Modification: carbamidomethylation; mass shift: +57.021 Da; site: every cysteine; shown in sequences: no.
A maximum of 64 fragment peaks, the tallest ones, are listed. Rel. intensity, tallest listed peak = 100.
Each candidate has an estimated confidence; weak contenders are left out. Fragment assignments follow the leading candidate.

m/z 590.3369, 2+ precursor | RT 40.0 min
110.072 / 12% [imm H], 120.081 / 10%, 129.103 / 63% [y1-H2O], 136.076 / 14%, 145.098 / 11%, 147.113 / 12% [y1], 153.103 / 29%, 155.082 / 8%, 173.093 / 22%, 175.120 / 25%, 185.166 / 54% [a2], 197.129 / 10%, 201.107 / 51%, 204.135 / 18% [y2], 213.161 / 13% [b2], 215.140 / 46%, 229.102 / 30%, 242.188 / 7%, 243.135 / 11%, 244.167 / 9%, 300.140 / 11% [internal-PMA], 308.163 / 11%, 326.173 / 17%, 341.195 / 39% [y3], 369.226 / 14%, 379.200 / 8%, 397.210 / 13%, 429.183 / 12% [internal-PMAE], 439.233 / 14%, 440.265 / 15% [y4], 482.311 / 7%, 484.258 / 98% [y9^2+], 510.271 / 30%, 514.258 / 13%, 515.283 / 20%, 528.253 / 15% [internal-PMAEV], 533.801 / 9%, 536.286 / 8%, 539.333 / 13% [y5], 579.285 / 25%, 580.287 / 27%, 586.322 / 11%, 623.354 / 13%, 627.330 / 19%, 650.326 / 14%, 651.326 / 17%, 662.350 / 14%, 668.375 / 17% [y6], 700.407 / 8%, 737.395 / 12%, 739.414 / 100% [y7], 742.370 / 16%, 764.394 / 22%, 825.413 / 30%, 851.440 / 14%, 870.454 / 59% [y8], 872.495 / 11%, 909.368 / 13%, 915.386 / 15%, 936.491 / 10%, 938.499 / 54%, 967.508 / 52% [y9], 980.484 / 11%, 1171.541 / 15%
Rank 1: LVPMAEVVHGK
Probability: 0.90
Modified residues: none
Molecular formula: C53H90N14O14S
Theoretical neutral mass: 1178.6482 Da
Precursor error: +9.4 ppm
Explained intensity: 42%
Protein match: Apolipoprotein A-IV (APOA4, A0A6J2C0Z8)
Position in protein: 267-277
Observed mass: 1178.659 Da
Order taken from the database: L1-V2

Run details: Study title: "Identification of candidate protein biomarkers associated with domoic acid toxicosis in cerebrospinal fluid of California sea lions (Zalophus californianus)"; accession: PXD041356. The sample material stems from Zalophus californianus. The sample: material: cerebrospinal fluid; setting: stranded animals in rehabilitation, collected post-mortem. enzyme=trypsin. The mass spectrometer used for acquisition was Orbitrap Fusion Lumos.